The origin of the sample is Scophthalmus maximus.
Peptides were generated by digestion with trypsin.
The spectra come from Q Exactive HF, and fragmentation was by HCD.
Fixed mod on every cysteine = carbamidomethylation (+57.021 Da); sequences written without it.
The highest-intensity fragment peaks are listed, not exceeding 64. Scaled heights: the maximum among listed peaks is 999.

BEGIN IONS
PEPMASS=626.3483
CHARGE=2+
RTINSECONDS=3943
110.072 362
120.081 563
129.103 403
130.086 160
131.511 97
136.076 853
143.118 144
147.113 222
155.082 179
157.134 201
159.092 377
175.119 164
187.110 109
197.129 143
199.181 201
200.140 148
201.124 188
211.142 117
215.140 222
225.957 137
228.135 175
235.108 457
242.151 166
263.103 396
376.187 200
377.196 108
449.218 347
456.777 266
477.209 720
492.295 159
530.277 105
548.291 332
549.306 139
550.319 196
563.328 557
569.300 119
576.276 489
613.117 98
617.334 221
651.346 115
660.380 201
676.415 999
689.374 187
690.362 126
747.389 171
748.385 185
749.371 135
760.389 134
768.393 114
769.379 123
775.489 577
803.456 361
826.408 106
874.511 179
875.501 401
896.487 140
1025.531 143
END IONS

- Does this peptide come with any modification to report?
  Yep: cyclisation to pyroglutamate on the N-terminus.

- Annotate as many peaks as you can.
  * 175.12 = y1
* 492.30 = y4
* 563.33 = y5
* 676.42 = y6
* 775.49 = y7
* 456.78 = y8 2+
* 477.21 = b4
* 576.28 = b5
* 689.37 = b6
* 760.39 = b7
* 530.28 = b10-H2O 2+
* 197.13 = a2
* 449.22 = a4
* 617.33 = prec-H2O 2+
* 110.07 = immonium H
* 120.08 = immonium F

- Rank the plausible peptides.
  (pyro)-QLDHVIAFGLR
How sure: very strong, 99%
Other possibilities: none

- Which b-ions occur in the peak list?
  b4, b5, b6 and b7.

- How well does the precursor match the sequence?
  The m/z should be 626.3459 in theory, so the error is +3.9 ppm.

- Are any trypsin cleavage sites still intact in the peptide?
  No missed sites.

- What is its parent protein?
  THAP-type domain-containing protein (si:dkey-250d21.1, A0A8D2ZI82), residues 971 to 981 (shared; other genes: 1).